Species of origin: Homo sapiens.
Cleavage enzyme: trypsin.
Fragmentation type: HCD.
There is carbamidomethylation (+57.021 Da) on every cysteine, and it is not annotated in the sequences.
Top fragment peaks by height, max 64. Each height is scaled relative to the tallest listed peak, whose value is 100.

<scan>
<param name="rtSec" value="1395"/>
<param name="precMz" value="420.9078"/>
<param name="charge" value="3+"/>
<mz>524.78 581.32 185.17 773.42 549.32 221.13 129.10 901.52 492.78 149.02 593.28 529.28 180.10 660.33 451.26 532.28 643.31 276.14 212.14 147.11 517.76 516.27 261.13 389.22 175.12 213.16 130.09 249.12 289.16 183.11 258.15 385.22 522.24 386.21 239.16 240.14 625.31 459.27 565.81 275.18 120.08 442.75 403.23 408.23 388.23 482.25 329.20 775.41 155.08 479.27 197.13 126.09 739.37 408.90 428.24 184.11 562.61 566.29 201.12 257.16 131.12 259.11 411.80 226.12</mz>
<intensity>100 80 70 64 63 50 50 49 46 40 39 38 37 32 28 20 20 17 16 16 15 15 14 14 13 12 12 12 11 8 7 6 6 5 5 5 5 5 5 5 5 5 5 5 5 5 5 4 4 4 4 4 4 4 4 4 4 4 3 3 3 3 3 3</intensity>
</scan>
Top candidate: VLM(ox)KLQEQQK
Est. probability: 99%
Modifications: oxidation on M3
Molecular formula: C54H97N15O17S
Intensity explained: 66%
Cleavages seen: 9 of 9
Protein match: Nuclear valosin-containing protein-like (NVL, O15381)
Protein's organism: Homo sapiens
What each peak is:
- 129.10: y1-H2O
- 130.09: y1-NH3
- 147.11: y1
- 185.17: a2
- 213.16: b2
- 257.16: y2-H2O
- 258.15: y2-NH3
- 261.13: internal-LM(ox)
- 275.18: y2
- 276.14: internal-M(ox)K
- 385.22: y3-H2O
- 386.21: y3-NH3
- 389.22: internal-LM(ox)K
- 403.23: y3
- 442.75: y7-NH3++
- 451.26: y7++
- 492.78: y8-CH4SO++
- 516.27: y8-NH3++
- 524.78: y8++
- 532.28: y4
- 549.32: y9-CH4SO++
- 581.32: y9++
- 643.31: y5-NH3
- 660.33: y5
- 773.42: y6
- 901.52: y7